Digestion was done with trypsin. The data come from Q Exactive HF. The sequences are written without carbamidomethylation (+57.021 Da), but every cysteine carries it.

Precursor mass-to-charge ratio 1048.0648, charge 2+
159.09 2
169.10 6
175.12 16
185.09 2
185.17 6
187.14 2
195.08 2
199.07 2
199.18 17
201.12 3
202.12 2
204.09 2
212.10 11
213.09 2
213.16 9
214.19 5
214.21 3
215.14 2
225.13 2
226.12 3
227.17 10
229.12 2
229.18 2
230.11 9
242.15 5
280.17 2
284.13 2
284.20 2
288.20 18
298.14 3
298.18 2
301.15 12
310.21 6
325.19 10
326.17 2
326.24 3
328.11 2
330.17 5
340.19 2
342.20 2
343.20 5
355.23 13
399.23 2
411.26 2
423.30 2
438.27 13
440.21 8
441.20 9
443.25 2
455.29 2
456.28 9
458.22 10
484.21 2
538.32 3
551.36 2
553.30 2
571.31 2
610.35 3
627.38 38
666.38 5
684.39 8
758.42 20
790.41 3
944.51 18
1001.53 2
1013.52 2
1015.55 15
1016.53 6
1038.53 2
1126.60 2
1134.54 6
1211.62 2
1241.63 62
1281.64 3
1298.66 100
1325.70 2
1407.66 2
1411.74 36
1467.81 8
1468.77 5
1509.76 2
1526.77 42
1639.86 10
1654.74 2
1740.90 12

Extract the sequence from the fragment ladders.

A neutral mass of 2094.115 Da follows from the precursor at m/z 1048.0648 with charge 2+.

The y series goes from the C-terminus, and its starting value is water plus a proton (19.018):
y1 175.12: +156.10 = R
y2 288.20: +113.08 = L/I
y 627.38: +339.18 = residues left unassigned
y 758.42: +131.04 = M
y 944.51: +186.09 = W
y 1015.55: +71.04 = A
y 1241.63: +226.08 = a gap, perhaps E + P
y 1298.66: +57.03 = G
y 1411.74: +113.08 = L/I
y 1526.77: +115.03 = D
y 1639.86: +113.09 = L/I
y 1740.90: +101.04 = T
Last y ion to whole peptide (MH+): 354.22 = residues left unassigned

Start at 1.007 (a proton) and follow the b series from the N-terminus:
b2 227.17: +226.16 = maybe L/I + L/I
b3 355.23: +128.06 = Q
b4 456.28: +101.05 = T
b6 684.39: +228.11 = a gap, perhaps D + L/I, or E + V, or M + P

The steps fix [gap 226.16]QTLDLG[gap 226.08]AWM[gap 339.18]LR, where a mass stands for residues that they leave open. Any L could be I.

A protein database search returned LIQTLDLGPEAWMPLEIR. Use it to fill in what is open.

226.16 Da is LI, whose residues add up to 226.168.
226.08 Da is PE, whose residues add up to 226.095.
339.18 Da is PLE, whose residues add up to 339.179.
The peptide's calculated mass is 2094.118 Da.

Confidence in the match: 99%
Explained peaks:
ion	m/z
y1	175.12
y2	288.20
y5	627.38
y6	758.42
y7	944.51
y8	1015.55
y10	1241.63
y11	1298.66
y12	1411.74
y13	1526.77
y14	1639.86
y15	1740.90
b2	227.17
b3	355.23
b4	456.28
b6	684.39
b13	1468.77
y5-NH3	610.35
y11-NH3	1281.64
y13-NH3	1509.76
b4-H2O	438.27
b5-H2O	551.36
b6-H2O	666.38
a2	199.18
int. TL-CO	187.14
int. LD-CO	201.12
int. QT-CO	202.12
int. QT-H2O	212.10
int. TL	215.14
int. LD	229.12
int. QT	230.11
int. IQ	242.15
int. GPE	284.13
int. PEA	298.14
int. IQT-H2O	325.19
int. TLD	330.17
int. PLE	340.19
int. LDL	342.20
int. IQT	343.20
int. LDLG	399.23
int. TLDL	443.25
int. QTLD	458.22
immonium W	159.09